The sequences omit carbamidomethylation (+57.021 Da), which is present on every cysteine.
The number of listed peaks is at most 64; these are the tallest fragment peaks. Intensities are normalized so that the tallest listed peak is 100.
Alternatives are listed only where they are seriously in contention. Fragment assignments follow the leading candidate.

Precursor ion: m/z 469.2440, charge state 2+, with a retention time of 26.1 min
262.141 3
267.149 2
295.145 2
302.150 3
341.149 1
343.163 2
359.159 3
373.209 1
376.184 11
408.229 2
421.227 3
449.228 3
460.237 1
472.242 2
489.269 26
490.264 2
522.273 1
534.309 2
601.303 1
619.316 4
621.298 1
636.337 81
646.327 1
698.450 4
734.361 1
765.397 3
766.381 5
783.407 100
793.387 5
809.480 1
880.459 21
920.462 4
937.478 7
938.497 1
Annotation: 262.141 [y2 +DK], 376.184 [y3 +N], 489.269 [y4 +L], 636.337 [y5 +F], 783.407 [y6 +F], 880.459 [y7 +P], 302.150 [b3 +GPF], 359.159 [y3-NH3], 472.242 [y4-NH3], 619.316 [y5-NH3], 765.397 [y6-H2O], 766.381 [y6-NH3], 460.237 [p-H2O++], 937.478 [p], 267.149 [int(FF-CO)], 295.145 [int(FF)], 343.163 [int(LND)], 408.229 [int(FFL)], 522.273 [int(FFLN)]
Match: GPFFLNDK - 99%
Formula: C45H64N10O12 | Theoretical neutral mass: 936.4705 Da | Bond coverage: 6 of 7 | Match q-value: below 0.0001 | Residues the ladder does not order: D7-K8

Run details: Species sampled: Phytophthora nicotianae. The enzyme used for digestion was trypsin. Spectrometer: timsTOF Pro.